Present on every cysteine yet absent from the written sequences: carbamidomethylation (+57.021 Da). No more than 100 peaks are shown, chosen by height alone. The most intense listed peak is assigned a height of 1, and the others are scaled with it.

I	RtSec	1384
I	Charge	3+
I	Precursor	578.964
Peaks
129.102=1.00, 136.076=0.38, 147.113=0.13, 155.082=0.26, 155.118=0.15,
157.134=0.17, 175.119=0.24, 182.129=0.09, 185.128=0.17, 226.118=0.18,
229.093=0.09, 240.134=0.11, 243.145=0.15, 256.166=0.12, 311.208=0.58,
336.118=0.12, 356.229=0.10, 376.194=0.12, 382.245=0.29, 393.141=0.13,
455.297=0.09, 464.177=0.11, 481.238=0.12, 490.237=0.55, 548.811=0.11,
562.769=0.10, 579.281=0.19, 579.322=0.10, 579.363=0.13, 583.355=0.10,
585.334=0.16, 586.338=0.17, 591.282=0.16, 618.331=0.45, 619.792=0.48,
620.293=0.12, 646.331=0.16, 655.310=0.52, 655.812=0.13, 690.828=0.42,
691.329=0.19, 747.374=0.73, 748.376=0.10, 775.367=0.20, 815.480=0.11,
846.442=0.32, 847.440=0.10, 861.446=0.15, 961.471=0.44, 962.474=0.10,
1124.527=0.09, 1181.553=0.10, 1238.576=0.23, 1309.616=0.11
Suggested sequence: (ac)-KALAAGGYDVEKNNSR [99%]
Backbone bonds with an ion: 12 of 15 | Protein: Histone H1.5 (H1-5, P16401) | Protein's organism: Homo sapiens
Marked peaks:
175.119  y1
376.194  y3
490.237  y4
618.331  y5
747.374  y6
846.442  y7
961.471  y8
481.238  y8²⁺
1124.527  y9
562.769  y9²⁺
1181.553  y10
591.282  y10²⁺
1238.576  y11
619.792  y11²⁺
1309.616  y12
655.310  y12²⁺
690.828  y13²⁺
157.134  int AL-CO
185.128  int AL
229.093  int NN
243.145  int KN
256.166  int ALA
336.118  int GYD
393.141  int GGYD
136.076  immonium Y
620.293  y11²⁺+i
655.812  y12²⁺+i
691.329  y13²⁺+i
748.376  y6+i
847.440  y7+i
962.474  y8+i

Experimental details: The sample was prepared from Homo sapiens. Sample conditions: clinical group: histologically normal; time: adult; material: natural killer cells; extract: basic reversed-phase peptide fractionation; method: basic reversed-phase fractionation, LTQ Orbitrap Elite; fraction: 20. Digestion of the proteins employed trypsin. Fragmentation used: HCD.